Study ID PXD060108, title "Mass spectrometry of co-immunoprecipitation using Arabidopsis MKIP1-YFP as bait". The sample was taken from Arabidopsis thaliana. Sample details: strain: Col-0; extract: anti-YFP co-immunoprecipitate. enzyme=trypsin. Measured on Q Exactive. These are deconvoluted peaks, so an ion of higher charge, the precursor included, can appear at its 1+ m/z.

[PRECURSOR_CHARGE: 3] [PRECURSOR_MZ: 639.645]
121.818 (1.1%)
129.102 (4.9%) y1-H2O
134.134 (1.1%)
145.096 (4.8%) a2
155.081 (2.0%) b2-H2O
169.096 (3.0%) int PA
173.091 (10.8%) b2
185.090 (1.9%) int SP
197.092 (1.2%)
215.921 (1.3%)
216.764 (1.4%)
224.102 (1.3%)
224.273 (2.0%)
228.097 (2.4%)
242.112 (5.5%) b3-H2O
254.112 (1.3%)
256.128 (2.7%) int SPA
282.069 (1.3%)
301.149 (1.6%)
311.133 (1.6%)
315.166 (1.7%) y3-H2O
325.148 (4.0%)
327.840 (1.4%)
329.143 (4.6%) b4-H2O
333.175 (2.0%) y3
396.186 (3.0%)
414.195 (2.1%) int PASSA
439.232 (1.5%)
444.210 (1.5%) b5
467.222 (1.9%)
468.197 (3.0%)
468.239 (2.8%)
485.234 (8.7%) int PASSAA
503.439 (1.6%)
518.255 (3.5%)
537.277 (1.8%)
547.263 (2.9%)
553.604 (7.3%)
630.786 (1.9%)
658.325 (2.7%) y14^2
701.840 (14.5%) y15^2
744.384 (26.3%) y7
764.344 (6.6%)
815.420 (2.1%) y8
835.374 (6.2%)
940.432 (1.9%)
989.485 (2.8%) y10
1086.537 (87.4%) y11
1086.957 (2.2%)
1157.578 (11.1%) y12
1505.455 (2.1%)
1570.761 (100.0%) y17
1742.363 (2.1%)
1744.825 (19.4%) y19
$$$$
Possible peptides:
1. ATSSPASSAAPSSAPAKDEGK - 0.99
Modified residues: none
Calculated mass: 1915.9123 Da
Explained intensity: 81%
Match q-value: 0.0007
Peptide ends: one end was not made by the enzyme